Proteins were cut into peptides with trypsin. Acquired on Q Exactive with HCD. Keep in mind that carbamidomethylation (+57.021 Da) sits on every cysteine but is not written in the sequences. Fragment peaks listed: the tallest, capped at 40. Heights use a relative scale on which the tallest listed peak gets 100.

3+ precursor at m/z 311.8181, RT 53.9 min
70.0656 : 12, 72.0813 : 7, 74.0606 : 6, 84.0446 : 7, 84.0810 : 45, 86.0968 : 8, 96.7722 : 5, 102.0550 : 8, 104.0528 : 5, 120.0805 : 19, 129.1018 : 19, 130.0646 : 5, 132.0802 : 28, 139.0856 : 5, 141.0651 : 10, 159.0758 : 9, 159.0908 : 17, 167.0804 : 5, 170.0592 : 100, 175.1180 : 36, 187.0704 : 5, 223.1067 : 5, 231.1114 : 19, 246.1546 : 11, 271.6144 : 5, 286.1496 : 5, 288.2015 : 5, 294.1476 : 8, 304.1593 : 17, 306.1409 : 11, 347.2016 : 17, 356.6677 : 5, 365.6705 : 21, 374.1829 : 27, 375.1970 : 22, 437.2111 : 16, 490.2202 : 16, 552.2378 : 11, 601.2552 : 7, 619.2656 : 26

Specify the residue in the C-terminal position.
Arginine (R).

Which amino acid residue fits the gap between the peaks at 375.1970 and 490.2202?
The separation is 115.0232, consistent with aspartate (D) at residue mass 115.0269.

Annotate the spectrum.
y1 +R 175.1180
y2 +E 304.1593
y3 +A 375.1970
y4 +D 490.2202
y5 +E 619.2656
y6^2+ +K 374.1829
y2-H2O 286.1496
y5-H2O 601.2552
y6-NH3^2+ 365.6705
b4-NH3^2+ 271.6144
precursor-NH3^3+ 306.1409
imm E-H2O 84.0446
imm K-NH3 84.0810
imm E 102.0550
imm W 159.0908

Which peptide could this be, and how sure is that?
WKEDAER
ID confidence: 99%

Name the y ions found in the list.
y1, y2, y3, y4, y5 and y6.

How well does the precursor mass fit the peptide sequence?
Theory gives m/z 311.8190; the error is then -2.9 ppm.

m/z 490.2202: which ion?
Peak at m/z 490.2202, assigned y4: the last 4 residues (DAER), charge 1+.

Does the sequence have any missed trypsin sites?
The enzyme failed to cut after K2, giving a count of 1.